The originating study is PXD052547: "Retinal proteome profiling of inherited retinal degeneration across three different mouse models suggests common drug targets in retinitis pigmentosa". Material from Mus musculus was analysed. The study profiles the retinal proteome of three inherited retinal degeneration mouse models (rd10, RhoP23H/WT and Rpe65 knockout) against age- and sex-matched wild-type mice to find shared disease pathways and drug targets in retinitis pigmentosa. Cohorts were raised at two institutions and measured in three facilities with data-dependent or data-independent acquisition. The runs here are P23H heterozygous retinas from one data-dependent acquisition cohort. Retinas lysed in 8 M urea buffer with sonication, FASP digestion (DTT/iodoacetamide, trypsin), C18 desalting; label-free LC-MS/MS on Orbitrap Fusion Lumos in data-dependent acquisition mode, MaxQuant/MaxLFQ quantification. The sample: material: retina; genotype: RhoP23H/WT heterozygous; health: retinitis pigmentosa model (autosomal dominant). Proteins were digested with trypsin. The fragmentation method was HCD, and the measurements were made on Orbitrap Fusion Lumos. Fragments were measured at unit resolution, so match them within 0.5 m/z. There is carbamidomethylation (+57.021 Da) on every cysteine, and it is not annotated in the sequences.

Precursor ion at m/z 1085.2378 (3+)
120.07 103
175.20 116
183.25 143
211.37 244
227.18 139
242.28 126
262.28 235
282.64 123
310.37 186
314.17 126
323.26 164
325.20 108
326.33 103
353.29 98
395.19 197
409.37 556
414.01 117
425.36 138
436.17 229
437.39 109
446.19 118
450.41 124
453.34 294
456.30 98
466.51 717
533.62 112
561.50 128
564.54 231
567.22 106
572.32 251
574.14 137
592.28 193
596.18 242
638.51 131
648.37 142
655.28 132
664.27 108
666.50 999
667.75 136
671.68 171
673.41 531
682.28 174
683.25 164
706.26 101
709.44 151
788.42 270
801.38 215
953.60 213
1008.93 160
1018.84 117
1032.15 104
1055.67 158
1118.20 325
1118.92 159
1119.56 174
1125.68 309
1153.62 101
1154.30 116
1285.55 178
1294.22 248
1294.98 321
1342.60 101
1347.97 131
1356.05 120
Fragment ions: y1 175.20 | y4 466.51 | y7 788.42 | y12 1342.60 | y18++ 953.60 | y22++ 1153.62 | y25++ 1294.22 | b2 242.28 | b5 567.22 | b6 666.50 | b13 1347.97 | y6-H2O 673.41 | b6-H2O 648.37 | a6 638.51 | y21++ or b22++ 1118.20
Proposed peptide: LQDPLVPIAAPTMPPSGPQPNLETPPQPPPR selected as M+1 0.50
Precursor neutral mass: 3252.692 Da (M+1 peak)